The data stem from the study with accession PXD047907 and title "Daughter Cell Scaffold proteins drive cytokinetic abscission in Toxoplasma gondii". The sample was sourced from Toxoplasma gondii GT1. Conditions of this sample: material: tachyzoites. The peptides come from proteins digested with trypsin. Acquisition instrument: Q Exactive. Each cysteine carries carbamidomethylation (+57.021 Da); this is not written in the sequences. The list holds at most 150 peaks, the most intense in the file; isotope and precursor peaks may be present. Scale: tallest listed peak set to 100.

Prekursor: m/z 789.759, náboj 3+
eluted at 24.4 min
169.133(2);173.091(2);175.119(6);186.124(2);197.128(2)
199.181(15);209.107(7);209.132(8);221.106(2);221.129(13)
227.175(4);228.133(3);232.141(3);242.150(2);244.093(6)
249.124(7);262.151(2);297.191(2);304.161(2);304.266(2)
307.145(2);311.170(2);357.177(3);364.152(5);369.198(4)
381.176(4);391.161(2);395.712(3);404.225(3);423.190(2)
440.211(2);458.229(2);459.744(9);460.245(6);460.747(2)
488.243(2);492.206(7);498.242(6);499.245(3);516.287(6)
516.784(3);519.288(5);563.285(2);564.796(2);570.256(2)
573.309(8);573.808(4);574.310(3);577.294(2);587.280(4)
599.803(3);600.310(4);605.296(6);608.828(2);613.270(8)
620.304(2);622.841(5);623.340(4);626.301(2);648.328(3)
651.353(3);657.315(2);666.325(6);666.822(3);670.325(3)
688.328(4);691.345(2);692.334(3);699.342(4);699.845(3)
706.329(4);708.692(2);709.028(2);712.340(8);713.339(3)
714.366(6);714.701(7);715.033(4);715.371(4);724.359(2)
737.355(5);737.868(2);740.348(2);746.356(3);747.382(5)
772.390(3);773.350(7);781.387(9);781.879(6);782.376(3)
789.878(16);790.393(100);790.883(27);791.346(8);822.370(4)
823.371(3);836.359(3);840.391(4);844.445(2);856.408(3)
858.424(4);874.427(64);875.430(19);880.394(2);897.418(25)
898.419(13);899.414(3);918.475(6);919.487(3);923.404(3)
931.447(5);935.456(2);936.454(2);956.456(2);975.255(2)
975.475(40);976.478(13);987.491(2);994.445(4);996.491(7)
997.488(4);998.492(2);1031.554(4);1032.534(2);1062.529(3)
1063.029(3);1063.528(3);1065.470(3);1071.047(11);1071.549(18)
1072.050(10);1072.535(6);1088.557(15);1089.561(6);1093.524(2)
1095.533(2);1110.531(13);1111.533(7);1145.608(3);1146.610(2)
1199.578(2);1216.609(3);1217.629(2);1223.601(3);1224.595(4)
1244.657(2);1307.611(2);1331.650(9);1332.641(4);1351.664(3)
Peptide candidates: {"LIPAKEHGAVQINVGQVDEHGR": "99%"}
Share of listed intensity explained: 28% | Bond coverage: 14 of 21 | Protein match: 40S ribosomal protein S21 (TGGT1_259240, S7WEL7) | Location: 23-44 | Observed mass: 2366.255 Da | Residues the ladder does not order: P3-E6, H7-V10
Annotated peaks:
y1+: 175.119
y2+: 232.141
y3+: 369.198
y4+: 498.242
y5+: 613.270
y6+: 712.340
y7+: 840.391
y8+: 897.418
y9+: 996.491
y10+: 1110.531
y11+: 1223.601
y12+: 1351.664
y16++: 858.424
y20++: 1071.047
y20+++: 714.366
b2+: 227.175
y8-NH3+: 880.394
y8-H2O++: 440.211
y15-NH3++: 781.387
y20-NH3++: 1062.529
b21-NH3++: 1088.557
a2+: 199.181
int GAV: 228.133
int PAK: 297.191
y4+ isotope: 499.245
y6+ isotope: 713.339
y20+++ isotope: 714.701
y20+++ 2nd isotope: 715.033
y20+++ 3rd isotope: 715.371
y8+ isotope: 898.419
y8+ 2nd isotope: 899.414
y9+ isotope: 997.488
y9+ 2nd isotope: 998.492
y20-NH3++ isotope: 1063.029
y20-NH3++ 2nd isotope: 1063.528
y20++ isotope: 1071.549
y20++ 2nd isotope: 1072.050
y10+ isotope: 1111.533
y11+ isotope: 1224.595